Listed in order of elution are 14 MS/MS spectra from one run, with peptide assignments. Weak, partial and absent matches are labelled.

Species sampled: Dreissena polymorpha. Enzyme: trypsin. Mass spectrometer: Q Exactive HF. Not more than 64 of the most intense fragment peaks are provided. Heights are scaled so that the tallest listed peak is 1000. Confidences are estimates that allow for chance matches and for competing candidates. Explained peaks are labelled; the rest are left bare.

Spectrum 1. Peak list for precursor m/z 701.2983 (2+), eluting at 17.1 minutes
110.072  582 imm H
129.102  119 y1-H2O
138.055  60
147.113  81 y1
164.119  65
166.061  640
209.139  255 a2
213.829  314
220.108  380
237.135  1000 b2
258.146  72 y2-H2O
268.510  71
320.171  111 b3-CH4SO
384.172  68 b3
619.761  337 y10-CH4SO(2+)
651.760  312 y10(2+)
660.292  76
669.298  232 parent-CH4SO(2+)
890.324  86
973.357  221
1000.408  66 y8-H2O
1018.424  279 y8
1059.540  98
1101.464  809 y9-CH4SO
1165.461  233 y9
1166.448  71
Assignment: VHM[Oxidation]YFHSGEEK, carrying a sodium ion in place of a proton (+21.982 Da) at an undetermined site (confidence 0.40)

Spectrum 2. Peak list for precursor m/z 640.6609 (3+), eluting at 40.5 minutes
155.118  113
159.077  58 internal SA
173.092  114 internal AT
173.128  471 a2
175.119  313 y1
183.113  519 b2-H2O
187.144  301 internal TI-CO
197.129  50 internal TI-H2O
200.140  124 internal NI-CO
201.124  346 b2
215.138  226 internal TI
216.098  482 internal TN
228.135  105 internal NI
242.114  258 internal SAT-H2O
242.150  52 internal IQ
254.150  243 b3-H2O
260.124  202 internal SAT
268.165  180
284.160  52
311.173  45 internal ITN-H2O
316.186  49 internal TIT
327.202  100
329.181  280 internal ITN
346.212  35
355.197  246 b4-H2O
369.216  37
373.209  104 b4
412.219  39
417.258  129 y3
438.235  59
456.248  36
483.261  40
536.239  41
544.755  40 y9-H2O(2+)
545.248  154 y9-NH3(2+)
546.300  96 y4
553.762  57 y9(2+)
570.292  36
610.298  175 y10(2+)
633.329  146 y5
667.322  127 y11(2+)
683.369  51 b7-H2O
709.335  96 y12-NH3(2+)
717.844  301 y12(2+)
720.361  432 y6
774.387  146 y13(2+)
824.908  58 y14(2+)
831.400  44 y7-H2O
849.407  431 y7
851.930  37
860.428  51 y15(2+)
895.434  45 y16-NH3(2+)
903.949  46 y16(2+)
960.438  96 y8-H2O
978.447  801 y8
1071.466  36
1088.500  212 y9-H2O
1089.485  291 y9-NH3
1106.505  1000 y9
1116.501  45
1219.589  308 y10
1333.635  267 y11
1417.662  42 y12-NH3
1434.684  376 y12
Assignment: LSATITNIQEESSENKR (confidence 0.75)

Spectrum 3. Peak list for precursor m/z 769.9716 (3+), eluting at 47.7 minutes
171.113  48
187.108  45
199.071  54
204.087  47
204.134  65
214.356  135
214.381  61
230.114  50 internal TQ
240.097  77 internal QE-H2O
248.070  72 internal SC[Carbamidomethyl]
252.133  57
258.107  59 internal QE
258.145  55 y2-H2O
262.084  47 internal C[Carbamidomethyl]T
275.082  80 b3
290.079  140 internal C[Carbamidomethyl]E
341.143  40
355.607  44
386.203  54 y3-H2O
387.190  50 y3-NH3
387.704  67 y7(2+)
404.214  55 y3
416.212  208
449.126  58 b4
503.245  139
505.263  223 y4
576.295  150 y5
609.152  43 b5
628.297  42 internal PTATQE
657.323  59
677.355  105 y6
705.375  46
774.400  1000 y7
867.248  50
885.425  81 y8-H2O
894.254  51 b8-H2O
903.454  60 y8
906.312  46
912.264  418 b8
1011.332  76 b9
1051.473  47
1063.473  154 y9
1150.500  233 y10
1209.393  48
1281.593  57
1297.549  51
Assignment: C[Carbamidomethyl]GGC[Propionamide]C[Carbamidomethyl]TSDVFSC[Carbamidomethyl]EPTATQEK (confidence 0.90)

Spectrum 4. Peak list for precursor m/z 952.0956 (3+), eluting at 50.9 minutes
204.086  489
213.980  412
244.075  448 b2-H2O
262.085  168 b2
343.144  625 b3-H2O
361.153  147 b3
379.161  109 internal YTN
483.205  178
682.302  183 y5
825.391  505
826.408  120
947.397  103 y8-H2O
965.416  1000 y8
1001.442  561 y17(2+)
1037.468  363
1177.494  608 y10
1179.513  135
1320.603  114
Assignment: C[Carbamidomethyl]TVYTNIPPQC[Carbamidomethyl]TLQPDPADSC[Carbamidomethyl]C[Carbamidomethyl]KK at M+1 (confidence 0.90)

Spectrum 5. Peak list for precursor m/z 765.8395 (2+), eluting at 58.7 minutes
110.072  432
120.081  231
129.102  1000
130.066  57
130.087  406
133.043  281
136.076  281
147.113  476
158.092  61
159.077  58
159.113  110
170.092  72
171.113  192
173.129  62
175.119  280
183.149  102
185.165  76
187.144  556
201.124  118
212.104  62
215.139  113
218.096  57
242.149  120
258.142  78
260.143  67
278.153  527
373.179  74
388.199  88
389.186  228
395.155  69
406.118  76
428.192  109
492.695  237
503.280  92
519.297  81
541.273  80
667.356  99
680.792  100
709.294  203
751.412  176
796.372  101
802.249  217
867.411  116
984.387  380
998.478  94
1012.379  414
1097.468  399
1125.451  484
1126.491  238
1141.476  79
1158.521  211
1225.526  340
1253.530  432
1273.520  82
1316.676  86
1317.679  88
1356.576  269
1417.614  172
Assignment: no reliable match

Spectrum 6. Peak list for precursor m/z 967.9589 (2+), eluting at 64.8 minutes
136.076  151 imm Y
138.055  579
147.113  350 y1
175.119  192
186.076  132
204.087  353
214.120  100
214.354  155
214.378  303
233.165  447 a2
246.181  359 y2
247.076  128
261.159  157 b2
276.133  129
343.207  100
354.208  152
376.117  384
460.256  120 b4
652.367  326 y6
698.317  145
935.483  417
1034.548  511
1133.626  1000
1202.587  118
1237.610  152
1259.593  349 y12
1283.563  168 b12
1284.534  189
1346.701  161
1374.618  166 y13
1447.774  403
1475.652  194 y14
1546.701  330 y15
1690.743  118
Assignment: IFQATDGGIENDYGSVVK with a sodium ion in place of a proton (+21.982 Da); the site is not settled (confidence 0.90)

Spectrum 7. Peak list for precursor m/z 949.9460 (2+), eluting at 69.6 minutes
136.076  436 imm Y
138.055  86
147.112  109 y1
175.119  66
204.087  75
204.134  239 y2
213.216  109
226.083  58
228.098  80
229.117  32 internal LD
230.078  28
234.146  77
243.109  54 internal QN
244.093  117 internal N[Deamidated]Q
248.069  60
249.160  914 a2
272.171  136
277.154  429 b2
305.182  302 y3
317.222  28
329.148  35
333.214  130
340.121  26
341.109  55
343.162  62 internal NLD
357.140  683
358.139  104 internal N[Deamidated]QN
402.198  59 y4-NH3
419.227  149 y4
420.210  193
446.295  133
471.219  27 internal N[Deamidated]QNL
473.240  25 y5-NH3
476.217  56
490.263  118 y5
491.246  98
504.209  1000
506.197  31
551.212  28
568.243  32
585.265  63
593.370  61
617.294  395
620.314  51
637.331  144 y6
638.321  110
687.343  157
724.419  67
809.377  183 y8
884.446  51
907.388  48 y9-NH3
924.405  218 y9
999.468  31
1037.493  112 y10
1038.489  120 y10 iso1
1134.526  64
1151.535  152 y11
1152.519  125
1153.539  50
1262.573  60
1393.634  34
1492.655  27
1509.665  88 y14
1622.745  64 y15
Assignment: YILDN[Deamidated]QNLDGDFANTGK (confidence 0.40); else YILDNQNLDGDFANTGK at M+1 (confidence 0.20); else YILDNQN[Deamidated]LDGDFANTGK (confidence 0.20); else YILDNQ[Deamidated]NLDGDFANTGK (confidence 0.10)

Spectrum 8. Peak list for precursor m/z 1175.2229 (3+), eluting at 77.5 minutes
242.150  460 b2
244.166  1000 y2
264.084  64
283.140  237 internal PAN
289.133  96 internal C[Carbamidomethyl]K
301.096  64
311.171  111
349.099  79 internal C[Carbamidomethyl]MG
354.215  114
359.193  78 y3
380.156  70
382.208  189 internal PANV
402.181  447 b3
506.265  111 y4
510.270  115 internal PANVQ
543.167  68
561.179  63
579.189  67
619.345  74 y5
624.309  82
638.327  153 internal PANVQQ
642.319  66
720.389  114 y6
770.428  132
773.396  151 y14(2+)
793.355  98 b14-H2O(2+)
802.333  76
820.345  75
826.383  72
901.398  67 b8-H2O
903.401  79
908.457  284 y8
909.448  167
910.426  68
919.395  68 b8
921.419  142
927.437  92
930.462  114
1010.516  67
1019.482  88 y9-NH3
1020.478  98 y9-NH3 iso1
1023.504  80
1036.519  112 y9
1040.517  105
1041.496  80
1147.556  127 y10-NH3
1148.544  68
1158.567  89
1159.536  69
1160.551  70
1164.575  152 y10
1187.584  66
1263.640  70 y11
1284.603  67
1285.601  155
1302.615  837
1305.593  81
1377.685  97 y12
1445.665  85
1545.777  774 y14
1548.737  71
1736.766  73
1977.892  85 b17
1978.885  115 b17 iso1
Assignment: LQC[Carbamidomethyl]MGTEVEC[Carbamidomethyl]KPIGC[Carbamidomethyl]TIPANVQQGMTLFDPK at M+1 (confidence 0.99)

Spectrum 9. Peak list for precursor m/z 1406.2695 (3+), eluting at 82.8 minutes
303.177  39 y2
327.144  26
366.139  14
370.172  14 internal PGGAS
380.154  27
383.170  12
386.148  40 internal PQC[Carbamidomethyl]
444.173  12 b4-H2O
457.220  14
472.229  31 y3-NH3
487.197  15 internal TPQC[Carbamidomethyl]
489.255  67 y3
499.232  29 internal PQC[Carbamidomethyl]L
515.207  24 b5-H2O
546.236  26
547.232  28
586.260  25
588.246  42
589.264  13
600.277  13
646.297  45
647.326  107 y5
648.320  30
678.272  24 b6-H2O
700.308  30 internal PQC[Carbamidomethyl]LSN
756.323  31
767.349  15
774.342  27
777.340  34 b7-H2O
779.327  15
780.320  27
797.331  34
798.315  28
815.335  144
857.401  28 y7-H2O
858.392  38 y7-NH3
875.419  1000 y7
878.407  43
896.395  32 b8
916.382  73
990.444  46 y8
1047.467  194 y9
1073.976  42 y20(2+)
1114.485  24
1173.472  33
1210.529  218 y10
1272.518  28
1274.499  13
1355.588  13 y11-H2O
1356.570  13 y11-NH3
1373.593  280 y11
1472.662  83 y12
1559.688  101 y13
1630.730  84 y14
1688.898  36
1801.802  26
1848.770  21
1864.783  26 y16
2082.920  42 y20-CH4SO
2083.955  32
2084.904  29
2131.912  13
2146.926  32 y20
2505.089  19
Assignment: GMSWAYVTPQC[Carbamidomethyl]LSNDPTC[Carbamidomethyl]PGGASM[Oxidation]ASVYYGDPMGTWQR at M+2 (confidence 0.75); else GMSWAYVTPQC[Carbamidomethyl]LSNDPTC[Carbamidomethyl]P[Oxidation]GGASMASVYYGDPMGTWQR at M+2 (confidence 0.10)

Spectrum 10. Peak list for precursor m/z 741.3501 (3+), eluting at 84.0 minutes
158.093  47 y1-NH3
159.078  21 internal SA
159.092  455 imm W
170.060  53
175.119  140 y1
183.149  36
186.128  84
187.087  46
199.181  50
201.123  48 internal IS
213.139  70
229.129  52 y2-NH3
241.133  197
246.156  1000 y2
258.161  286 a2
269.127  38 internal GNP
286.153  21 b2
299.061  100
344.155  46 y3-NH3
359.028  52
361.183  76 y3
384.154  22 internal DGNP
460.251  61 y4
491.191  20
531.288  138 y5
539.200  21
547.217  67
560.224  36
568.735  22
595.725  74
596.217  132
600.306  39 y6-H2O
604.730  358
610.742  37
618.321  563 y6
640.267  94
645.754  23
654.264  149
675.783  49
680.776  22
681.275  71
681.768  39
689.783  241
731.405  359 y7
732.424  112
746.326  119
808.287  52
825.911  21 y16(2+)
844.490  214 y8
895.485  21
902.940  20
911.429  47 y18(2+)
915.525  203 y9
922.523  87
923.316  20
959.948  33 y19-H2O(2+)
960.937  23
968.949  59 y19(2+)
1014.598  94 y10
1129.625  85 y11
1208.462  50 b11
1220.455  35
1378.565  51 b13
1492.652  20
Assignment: WVDGNPISADDVALLSAVDAR with a calcium ion in place of two protons (+37.947 Da) (unlocalised) (confidence 0.90)

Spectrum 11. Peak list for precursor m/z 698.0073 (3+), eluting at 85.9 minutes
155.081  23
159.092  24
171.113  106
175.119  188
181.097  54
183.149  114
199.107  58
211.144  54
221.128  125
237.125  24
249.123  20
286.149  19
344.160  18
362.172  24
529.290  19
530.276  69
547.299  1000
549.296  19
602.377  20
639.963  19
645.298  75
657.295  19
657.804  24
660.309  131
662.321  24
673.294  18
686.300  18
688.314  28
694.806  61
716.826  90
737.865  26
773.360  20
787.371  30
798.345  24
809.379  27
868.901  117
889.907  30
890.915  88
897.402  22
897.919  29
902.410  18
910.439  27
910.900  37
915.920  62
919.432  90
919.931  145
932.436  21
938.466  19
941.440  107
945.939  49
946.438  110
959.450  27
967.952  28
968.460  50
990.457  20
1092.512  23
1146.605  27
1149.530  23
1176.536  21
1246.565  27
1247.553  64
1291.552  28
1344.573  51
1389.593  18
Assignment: no peptide assigned

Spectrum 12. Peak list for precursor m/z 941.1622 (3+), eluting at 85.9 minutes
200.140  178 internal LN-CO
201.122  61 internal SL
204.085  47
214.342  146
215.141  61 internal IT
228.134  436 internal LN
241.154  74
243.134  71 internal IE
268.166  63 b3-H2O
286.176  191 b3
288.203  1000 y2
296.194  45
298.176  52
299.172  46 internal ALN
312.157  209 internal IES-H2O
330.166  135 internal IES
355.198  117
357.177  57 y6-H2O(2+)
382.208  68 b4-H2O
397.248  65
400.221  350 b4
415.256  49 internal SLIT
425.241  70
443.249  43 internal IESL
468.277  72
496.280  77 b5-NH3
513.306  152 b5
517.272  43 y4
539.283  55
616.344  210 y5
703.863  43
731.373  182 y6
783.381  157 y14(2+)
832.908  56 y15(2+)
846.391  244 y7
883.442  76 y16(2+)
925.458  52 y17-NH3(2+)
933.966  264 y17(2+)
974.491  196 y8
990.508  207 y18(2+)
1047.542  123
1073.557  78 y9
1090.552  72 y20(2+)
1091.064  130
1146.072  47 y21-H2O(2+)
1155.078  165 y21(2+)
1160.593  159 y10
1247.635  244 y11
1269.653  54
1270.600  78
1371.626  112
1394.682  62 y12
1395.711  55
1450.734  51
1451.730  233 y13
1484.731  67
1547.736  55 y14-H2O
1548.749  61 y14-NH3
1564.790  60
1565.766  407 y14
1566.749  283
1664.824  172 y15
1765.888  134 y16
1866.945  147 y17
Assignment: TALNIESLITTVNGFSSVKN[Deamidated]DVNDIR (confidence 0.99)

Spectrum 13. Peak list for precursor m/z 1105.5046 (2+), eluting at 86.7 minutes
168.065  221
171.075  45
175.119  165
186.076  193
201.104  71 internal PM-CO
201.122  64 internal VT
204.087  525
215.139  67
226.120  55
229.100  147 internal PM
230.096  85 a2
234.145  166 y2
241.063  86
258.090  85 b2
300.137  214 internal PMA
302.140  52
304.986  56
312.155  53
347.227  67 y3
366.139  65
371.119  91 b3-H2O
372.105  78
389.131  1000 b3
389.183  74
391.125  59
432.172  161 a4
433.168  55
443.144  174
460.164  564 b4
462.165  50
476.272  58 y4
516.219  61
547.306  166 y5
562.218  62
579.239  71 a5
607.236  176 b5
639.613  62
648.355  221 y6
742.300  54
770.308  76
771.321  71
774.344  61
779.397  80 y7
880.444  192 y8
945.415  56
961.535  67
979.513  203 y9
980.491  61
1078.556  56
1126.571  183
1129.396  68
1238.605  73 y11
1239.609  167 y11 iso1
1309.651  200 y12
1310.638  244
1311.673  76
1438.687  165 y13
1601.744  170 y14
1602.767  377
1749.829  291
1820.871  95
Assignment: C[Carbamidomethyl]PMAFYEAC[Carbamidomethyl]VVTMTAELSK at M+2 (confidence 0.99)

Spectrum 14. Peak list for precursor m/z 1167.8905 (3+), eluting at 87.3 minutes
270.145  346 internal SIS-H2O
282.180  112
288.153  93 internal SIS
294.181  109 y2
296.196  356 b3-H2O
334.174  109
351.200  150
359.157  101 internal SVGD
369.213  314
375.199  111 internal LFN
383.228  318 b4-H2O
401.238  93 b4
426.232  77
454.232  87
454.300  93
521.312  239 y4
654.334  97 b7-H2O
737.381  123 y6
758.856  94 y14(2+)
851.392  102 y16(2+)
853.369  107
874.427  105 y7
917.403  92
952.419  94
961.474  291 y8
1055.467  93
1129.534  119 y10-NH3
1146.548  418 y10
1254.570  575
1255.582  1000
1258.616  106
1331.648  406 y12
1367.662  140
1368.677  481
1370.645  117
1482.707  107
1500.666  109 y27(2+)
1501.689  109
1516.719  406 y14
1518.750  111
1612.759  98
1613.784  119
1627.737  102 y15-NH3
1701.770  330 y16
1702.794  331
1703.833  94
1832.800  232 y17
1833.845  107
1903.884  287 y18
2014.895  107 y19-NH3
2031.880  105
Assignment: LSISVGDLFNMYQQAMGQGQGQGQSHSENLFK at M+2 (confidence 0.90)